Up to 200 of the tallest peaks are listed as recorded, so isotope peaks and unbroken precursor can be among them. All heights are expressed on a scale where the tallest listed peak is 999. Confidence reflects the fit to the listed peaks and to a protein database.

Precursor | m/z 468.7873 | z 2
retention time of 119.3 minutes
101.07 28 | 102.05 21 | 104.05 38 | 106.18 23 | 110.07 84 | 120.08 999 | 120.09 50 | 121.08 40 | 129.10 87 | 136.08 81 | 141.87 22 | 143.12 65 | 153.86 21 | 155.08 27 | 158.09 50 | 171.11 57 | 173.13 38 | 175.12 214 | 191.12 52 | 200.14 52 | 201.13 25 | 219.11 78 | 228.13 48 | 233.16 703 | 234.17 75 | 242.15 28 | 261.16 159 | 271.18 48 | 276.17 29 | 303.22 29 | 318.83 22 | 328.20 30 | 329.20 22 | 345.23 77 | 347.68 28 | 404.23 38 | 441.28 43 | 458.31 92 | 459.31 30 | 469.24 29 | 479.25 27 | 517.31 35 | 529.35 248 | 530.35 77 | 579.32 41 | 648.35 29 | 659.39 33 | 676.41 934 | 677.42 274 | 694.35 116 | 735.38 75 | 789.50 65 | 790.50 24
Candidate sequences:
#1 FIFALGIR - high
PTMs: none | Elemental formula: C47H73N11O9 | Theoretical neutral mass: 935.5593 Da | Explained intensity: 79% | Bond coverage: 6 of 7 | From protein: DNA ligase (ligA, Q1LNG5) | Protein positions: 559-566 | Species: Cupriavidus metallidurans | Measured neutral mass: 935.560 Da
Marked peaks: Imm-F = 120.08; y6 = 676.41; a2 = 233.16; y6 isotope = 677.42; y5 = 529.35; y1 = 175.12; b2 = 261.16; y4 = 458.31; FA internal = 219.11; y3 = 345.23; y5 isotope = 530.35; a2 isotope = 234.17; y7 = 789.50; LG-CO internal = 143.12; LG internal = 171.11; FA-CO internal = 191.12; y1-NH3 = 158.09; y2-NH3 = 271.18; y4-NH3 = 441.28; Imm-F isotope = 121.08; y6-NH3 = 659.39; y3-NH3 = 328.20; y4 isotope = 459.31; ALG internal = 242.15; y7 isotope = 790.50

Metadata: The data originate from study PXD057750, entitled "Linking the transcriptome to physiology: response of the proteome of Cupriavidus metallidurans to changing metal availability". Sampled organism(s): Cupriavidus metallidurans CH34. Proteolytic enzyme: trypsin. Instrument: Orbitrap Exploris 480; fragmentation: HCD.